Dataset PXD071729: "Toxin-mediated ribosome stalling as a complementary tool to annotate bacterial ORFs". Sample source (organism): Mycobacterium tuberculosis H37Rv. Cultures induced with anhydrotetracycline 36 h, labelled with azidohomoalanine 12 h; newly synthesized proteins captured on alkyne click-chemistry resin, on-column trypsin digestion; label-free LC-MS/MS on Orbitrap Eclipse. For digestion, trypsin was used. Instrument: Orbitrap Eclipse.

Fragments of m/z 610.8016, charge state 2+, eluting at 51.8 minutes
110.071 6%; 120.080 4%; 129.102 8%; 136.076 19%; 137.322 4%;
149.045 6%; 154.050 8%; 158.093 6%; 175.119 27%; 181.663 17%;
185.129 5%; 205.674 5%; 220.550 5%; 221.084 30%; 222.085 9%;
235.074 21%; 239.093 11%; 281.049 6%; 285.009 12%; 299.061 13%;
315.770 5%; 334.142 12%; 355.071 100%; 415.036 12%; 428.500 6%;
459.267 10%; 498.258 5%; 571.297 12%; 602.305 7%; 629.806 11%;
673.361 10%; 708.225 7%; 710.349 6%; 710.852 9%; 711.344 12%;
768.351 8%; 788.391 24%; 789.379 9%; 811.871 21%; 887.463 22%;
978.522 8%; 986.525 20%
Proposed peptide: SM[+15.9949]VVDVDNAVR
Confidence: 99%
Elemental formula: C49H85N15O19S | Theoretical neutral mass: 1219.5867 Da | Precursor mass error: +1.6 ppm | Cleavages seen: 6 of 10 | Organism: Mycobacterium tuberculosis
Annotated peaks: 175.119 y1 | 788.391 y7 | 887.463 y8 | 235.074 b2 | 986.525 y9 | 334.142 b3 | 673.361 y6 | 459.267 y4 | 158.093 y1-NH3